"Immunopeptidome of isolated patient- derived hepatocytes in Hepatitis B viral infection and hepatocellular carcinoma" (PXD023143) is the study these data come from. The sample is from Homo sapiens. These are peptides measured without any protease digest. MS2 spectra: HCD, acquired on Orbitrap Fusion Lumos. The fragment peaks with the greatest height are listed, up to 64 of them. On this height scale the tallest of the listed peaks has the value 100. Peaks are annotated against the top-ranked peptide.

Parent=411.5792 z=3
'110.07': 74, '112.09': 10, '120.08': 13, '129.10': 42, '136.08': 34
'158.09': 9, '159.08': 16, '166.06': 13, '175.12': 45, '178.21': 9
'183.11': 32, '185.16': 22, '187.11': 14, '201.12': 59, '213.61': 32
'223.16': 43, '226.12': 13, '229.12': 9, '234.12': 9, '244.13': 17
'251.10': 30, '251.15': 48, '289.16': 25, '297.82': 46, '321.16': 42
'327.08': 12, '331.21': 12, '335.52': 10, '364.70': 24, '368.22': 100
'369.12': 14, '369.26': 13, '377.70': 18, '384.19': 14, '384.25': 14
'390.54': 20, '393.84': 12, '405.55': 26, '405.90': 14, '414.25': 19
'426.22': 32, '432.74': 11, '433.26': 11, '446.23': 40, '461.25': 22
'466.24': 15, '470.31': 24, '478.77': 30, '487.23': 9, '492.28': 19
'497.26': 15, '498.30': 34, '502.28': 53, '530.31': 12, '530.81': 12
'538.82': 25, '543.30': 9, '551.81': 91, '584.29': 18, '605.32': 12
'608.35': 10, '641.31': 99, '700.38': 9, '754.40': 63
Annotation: 112.09 (imm. R-NH3); 136.08 (imm. Y); 158.09 (y(1)-NH3); 175.12 (y(1)); 185.16 (a(2)); 321.16 (y(2)-NH3); 368.22 (y(5)^2); 369.26 (b(3)); 384.25 (b(6)^2); 405.90 (p-NH3^3); 432.74 (y(6)^2); 466.24 (y(3)); 470.31 (a(4)); 498.30 (b(4)); 502.28 (y(7)-NH3^2); 551.81 (y(8)-NH3^2); 605.32 (y(4)-NH3)
Top hit: LVREIRQYR, probability 95%
Mods: none
Error: +0.7 ppm
Bond coverage: 4 of 8
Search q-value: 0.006
Measured neutral mass: 1231.716 Da
Stretches of unproven order: L1-R3, I5-R6, Q7-Y8
Further peaks fit a co-eluting peptide: EVLHIGSAHNR, 3+, precursor 411.56. Ions: 229.12 (b(2)); 289.16 (y(2)); 426.22 (y(3)); 497.26 (y(4)); 584.29 (y(5)); 641.31 (y(6)); 754.40 (y(7))